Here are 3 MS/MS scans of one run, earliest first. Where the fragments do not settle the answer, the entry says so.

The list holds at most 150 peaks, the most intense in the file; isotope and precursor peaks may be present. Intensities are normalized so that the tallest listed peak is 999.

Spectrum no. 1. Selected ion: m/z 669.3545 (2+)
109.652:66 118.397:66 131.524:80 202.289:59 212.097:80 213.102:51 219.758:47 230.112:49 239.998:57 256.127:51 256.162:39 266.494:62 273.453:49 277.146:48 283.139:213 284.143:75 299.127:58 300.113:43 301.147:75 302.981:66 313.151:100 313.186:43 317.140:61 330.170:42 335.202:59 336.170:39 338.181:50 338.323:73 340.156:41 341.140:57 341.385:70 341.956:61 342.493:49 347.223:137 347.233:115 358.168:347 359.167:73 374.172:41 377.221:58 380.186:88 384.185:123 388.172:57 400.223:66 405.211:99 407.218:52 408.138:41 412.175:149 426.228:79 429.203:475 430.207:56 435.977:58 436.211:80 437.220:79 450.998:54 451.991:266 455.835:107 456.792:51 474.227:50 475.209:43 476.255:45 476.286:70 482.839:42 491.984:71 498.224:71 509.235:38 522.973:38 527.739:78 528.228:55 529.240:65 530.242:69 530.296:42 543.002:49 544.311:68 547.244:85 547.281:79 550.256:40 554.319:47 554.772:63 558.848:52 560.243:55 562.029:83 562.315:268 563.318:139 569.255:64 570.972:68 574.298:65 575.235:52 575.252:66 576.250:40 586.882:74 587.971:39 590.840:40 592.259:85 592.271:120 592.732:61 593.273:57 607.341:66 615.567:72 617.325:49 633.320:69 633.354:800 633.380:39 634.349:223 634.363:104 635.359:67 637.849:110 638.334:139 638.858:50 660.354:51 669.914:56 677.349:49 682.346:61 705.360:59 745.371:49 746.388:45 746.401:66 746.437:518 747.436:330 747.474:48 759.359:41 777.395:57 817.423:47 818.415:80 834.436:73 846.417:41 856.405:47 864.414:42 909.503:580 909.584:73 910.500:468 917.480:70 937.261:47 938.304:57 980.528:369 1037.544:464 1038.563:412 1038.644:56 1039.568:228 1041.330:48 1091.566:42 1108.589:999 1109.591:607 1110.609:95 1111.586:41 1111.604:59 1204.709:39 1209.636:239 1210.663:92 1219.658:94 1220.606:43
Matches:
#1 [+57.0215]-ATAGAYIASQTVK	90%
What each peak is: [(347.233, "y3"), (562.315, "y5"), (633.354, "y6"), (746.437, "y7"), (909.503, "y8"), (980.528, "y9"), (1037.544, "y10"), (1108.589, "y11"), (1209.636, "y12"), (230.112, "b2"), (301.147, "b3"), (358.168, "b4"), (429.203, "b5"), (592.271, "b6"), (705.360, "b7"), (544.311, "y5-H2O"), (1091.566, "y11-NH3"), (212.097, "b2-H2O"), (283.139, "b3-H2O"), (340.156, "b4-H2O"), (660.354, "precursor-H2O++"), (405.211, "int(GAYI)"), (284.143, "b3-H2O isotope"), (430.207, "b5 isotope"), (563.318, "y5 isotope"), (593.273, "b6 isotope"), (747.436, "y7 isotope"), (910.500, "y8 isotope"), (1109.591, "y11 isotope")]

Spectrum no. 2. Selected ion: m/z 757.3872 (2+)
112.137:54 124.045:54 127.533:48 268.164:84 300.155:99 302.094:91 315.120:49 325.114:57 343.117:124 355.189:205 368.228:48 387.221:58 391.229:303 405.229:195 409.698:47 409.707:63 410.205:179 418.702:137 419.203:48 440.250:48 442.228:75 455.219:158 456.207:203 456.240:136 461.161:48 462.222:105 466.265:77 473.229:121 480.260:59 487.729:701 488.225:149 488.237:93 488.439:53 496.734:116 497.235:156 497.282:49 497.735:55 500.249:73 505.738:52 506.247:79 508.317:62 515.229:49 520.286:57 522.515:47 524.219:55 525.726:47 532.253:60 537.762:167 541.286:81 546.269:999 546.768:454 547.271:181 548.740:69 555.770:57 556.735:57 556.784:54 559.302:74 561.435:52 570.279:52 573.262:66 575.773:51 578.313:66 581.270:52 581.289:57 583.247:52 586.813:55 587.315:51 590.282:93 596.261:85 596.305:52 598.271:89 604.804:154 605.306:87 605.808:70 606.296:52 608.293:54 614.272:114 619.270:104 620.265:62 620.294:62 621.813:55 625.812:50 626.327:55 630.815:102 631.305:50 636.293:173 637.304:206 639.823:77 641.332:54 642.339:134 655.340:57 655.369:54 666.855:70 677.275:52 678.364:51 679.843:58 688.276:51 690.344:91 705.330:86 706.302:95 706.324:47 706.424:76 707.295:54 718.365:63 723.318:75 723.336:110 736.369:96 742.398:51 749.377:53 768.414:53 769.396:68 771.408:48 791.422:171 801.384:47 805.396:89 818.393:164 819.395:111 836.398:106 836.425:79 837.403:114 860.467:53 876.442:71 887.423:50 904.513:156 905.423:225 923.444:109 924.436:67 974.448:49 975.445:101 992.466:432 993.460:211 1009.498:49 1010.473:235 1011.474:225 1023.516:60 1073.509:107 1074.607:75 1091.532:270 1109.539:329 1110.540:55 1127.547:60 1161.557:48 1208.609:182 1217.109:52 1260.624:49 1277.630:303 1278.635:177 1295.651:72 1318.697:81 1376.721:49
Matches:
#1 QSSGLYSLSSVVSVT	99%
What each peak is: [(405.229, "y4"), (678.364, "y7"), (473.229, "b5"), (636.293, "b6"), (723.336, "b7"), (836.425, "b8"), (923.444, "b9"), (1010.473, "b10"), (1109.539, "b11"), (1208.609, "b12"), (1295.651, "b13"), (387.221, "y4-H2O"), (860.467, "y9-H2O"), (1023.516, "y10-H2O"), (343.117, "b4-NH3"), (455.219, "b5-H2O"), (456.207, "b5-NH3"), (619.270, "b6-NH3"), (705.330, "b7-H2O"), (706.302, "b7-NH3"), (818.393, "b8-H2O"), (905.423, "b9-H2O"), (992.466, "b10-H2O"), (1091.532, "b11-H2O"), (1277.630, "b13-H2O"), (1376.721, "b14-H2O"), (819.395, "b8-H2O isotope"), (1011.474, "b10 isotope"), (1110.540, "b11 isotope"), (1278.635, "b13-H2O isotope")]

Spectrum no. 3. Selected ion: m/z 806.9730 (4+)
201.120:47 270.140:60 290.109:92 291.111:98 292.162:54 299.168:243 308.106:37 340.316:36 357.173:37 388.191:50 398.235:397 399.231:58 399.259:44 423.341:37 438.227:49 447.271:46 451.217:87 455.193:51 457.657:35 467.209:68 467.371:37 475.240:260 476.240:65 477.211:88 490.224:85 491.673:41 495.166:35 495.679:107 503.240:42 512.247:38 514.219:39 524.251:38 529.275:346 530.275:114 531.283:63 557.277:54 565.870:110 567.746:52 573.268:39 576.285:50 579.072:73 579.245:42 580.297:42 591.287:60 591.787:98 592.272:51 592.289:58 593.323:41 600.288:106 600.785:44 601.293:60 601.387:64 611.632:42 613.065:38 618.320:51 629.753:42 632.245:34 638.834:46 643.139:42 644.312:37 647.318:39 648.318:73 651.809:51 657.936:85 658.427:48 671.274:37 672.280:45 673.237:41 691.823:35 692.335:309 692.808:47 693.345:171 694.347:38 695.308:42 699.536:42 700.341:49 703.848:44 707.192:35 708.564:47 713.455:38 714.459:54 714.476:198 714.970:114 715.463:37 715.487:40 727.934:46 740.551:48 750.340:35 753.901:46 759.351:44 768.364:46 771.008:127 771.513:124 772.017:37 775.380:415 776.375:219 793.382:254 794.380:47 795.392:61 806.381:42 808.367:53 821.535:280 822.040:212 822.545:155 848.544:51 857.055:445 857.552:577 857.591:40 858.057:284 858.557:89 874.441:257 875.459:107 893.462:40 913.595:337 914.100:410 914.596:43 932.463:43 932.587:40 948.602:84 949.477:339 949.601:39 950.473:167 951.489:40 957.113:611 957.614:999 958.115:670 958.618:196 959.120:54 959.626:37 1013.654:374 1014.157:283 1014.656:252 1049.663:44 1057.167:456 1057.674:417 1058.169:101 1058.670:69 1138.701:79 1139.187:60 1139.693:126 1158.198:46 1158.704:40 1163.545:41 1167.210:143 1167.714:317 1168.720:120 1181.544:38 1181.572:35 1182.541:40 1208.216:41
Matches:
#1 [+57.0215]-LQVMYTVGYSLSLATLLLALLILSLFRR	75%
What each peak is: [(565.870, "y9++"), (601.387, "y10++"), (657.936, "y11++"), (714.476, "y12++"), (771.008, "y13++"), (821.535, "y14++"), (857.055, "y15++"), (913.595, "y16++"), (957.113, "y17++"), (1013.654, "y18++"), (1057.167, "y19++"), (1138.701, "y20++"), (1167.210, "y21++"), (299.168, "b2"), (398.235, "b3"), (529.275, "b4"), (692.335, "b5"), (793.382, "b6"), (949.477, "b8"), (848.544, "y15-NH3++"), (948.602, "y17-NH3++"), (1158.198, "y21-H2O++"), (1208.216, "y22-NH3++"), (512.247, "b4-NH3"), (775.380, "b6-H2O"), (874.441, "b7-H2O"), (1181.544, "b10-H2O"), (1182.541, "b10-NH3"), (201.120, "int(TV)"), (399.259, "int(LATL)"), (451.217, "int(YSLS)"), (530.275, "b4 isotope"), (531.283, "b4 2nd isotope"), (771.513, "y13++ isotope"), (772.017, "y13++ 2nd isotope"), (794.380, "b6 isotope"), (822.040, "y14++ isotope"), (822.545, "y14++ 2nd isotope"), (857.552, "y15++ isotope"), (858.057, "y15++ 2nd isotope"), (858.557, "y15++ 3rd isotope"), (914.100, "y16++ isotope"), (914.596, "y16++ 2nd isotope"), (950.473, "b8 isotope"), (957.614, "y17++ isotope"), (958.115, "y17++ 2nd isotope"), (958.618, "y17++ 3rd isotope"), (1014.157, "y18++ isotope"), (1014.656, "y18++ 2nd isotope"), (1057.674, "y19++ isotope"), (1058.169, "y19++ 2nd isotope"), (1058.670, "y19++ 3rd isotope"), (1158.704, "y21-H2O++ isotope"), (1167.714, "y21++ isotope")]

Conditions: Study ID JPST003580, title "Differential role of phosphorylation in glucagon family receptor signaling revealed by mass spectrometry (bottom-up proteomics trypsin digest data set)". The sample is from Homo sapiens. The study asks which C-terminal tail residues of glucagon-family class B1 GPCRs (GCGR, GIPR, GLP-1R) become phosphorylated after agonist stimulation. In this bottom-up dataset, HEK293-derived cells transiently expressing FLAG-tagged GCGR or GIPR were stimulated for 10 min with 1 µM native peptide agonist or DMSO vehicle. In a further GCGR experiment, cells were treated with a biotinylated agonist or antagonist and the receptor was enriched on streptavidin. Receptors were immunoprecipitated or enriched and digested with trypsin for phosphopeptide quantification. The proteins were cleaved with trypsin.